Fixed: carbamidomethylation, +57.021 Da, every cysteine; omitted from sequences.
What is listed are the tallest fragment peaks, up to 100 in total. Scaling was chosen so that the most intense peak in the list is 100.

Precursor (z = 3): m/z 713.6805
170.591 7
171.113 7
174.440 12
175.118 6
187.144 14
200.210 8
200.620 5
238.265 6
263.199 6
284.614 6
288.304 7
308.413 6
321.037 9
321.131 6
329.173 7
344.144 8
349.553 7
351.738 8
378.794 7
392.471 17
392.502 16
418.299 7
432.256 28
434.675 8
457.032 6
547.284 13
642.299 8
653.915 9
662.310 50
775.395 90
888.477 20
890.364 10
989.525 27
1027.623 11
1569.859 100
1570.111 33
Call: GLVDSCEEFLTILDDVASR (high, 99%)
PTMs: only the fixed ones | Precursor error: -0.2 ppm | Matched intensity: 44% | Bond coverage: 9 of 18 | Measured neutral mass: 2138.020 Da
Labelled peaks: 171.113 (b2), 175.118 (y1), 344.144 (internal-LDD), 432.256 (y4), 547.284 (y5), 662.310 (y6), 775.395 (y7), 888.477 (y8), 890.364 (b8), 989.525 (y9)

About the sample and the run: Species: Schistosoma mansoni. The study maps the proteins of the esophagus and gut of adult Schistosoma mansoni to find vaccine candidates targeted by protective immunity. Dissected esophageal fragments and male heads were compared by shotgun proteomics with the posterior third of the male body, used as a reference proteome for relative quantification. Recorded for this sample: material: esophageal fragment; time: adult, 45 days after mouse infection. The protein sample was treated with trypsin for digestion.